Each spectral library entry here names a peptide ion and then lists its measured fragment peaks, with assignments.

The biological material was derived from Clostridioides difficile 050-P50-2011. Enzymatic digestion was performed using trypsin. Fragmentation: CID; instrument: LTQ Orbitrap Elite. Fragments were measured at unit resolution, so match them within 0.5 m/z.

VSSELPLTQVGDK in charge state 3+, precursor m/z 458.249
187.06 54 b2
260.01 36
307.29 45
314.14 45
319.27 67 y3
324.26 85 y6^2
330.11 46
331.13 55
363.69 42
372.49 49
384.33 134
387.75 39
390.22 37
398.18 43
401.53 54
405.34 40
414.36 93 b8^2
415.43 63
418.27 95 y4
419.26 49
422.40 57
423.27 40
427.31 38
428.08 39
429.36 209 y8^2
430.20 77
434.45 44
435.55 44
436.42 47
437.51 39
439.38 45
440.31 999
441.19 222
442.25 74
446.40 523
448.96 278
449.88 151
452.18 40
489.36 40
516.24 150 b5
527.84 71
529.02 45
546.35 51 y5
556.27 61
567.70 44
571.72 54
572.47 71
573.68 61
574.42 57
584.93 343 y11-H2O^2
593.73 58
597.53 57
598.37 36
602.43 36
613.34 100 b6
628.52 177 y12-H2O^2
636.49 39
637.61 41
647.39 136 y6
670.42 70
688.40 52
726.35 66 b7
731.39 68
839.61 55
Match probability: 99%

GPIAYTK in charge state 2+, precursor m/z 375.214
127.09 86 a2
147.20 105 y1
155.07 276 b2
175.15 124
240.21 191 a3
244.37 79
248.13 112 y2
262.27 93
268.07 234
276.27 195
286.51 81
295.87 90
308.95 124
310.01 91
311.22 80
314.16 100
315.16 127
317.42 88
318.36 159
323.58 81
324.39 96
329.18 97
329.99 86
331.03 124
331.84 120
333.08 133
337.45 88
339.21 285 b4
340.23 169
341.22 98
344.19 116
345.43 92
346.56 315
347.30 249
353.57 206
354.55 112
357.18 999
358.21 673
359.11 557
360.26 166
362.99 273
363.75 134
366.09 976 p-H2O^2
366.86 601
368.98 149
411.27 250 y3
423.61 80
452.03 109
459.34 331
460.38 199
462.53 140
472.61 94
474.54 87
482.27 898 y4
483.25 295 y4 13C
494.66 161
502.36 123 b5
503.55 328
512.51 374
535.33 96
547.35 88
572.46 101
595.45 714 y5
596.45 239 y5 13C
Match probability: 99%